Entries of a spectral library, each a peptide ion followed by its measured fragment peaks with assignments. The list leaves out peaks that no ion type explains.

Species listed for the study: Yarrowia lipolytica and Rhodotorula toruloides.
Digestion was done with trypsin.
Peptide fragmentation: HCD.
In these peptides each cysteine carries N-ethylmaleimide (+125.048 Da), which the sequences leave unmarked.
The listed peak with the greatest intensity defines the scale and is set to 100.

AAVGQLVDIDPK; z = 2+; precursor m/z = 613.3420
115.086 13 a2+
129.102 12 y1-H2O+
130.085 10 y1-NH3+
143.081 14 b2+
147.112 12 y1+
157.097 8 internal VG
226.155 8 y2-H2O+
228.132 7 internal AVG
242.149 20 b3+
244.165 93 y2+
285.156 15 internal VGQ
299.171 18 b4+
359.192 14 y3+
398.241 11 internal VGQL
427.228 8 b5+
472.277 10 y4+
523.289 7 b6-NH3+
540.316 8 b6+
587.302 30 y5+
686.371 46 y6+
754.415 7 b8+
799.456 53 y7+
910.477 7 y8-NH3+
927.517 17 y8+
967.506 10 y9-NH3+
982.510 8 b10+
984.536 100 y9+
1083.596 19 y10+
Match confidence: secure, 99%